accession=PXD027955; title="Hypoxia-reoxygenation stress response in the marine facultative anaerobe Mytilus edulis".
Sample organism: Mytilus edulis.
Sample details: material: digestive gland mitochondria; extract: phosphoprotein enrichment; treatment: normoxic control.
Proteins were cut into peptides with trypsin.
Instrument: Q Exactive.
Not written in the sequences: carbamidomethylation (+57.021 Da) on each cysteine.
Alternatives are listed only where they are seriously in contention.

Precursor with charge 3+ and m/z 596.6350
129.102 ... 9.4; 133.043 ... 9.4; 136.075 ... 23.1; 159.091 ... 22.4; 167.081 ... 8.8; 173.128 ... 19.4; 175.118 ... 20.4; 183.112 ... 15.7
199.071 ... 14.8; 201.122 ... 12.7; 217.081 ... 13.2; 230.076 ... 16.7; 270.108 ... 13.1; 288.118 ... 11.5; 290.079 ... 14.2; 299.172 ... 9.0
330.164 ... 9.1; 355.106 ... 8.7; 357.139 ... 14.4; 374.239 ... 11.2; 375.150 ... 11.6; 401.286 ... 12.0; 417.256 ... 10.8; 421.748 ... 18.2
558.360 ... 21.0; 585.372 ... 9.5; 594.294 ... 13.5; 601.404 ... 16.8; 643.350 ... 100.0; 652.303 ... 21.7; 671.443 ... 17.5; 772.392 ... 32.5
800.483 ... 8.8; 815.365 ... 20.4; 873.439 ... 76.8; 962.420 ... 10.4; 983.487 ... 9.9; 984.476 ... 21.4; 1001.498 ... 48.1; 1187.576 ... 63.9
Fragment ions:
643.350	y5
873.439	y7
1187.576	y9
1001.498	y8
772.392	y6
159.091	imm W
984.476	y8-NH3
175.118	y1
173.128	a2
183.112	b2-H2O
199.071	int SE-H2O
594.294	y9^2+
217.081	int SE
270.108	int ASE-H2O
201.122	b2
375.150	int SASE
288.118	int ASE
417.256	y3
983.487	y8-H2O
330.164	int SEI
Sequence: LSASEIWQTEPENKR (almost certain)
Elemental formula: C77H122N22O27
Backbone bonds with an ion: 8 of 14
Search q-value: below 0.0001
Source protein: Amine oxidase (MEDL_63363, A0A8S3VA73)
Location: 866-880
Protein's organism: Mytilus edulis
Another precursor seems to contribute: ETCEIAINIK/2 at m/z 595.81, with y3 374.239, y5 558.360, y6 671.443, y7 800.483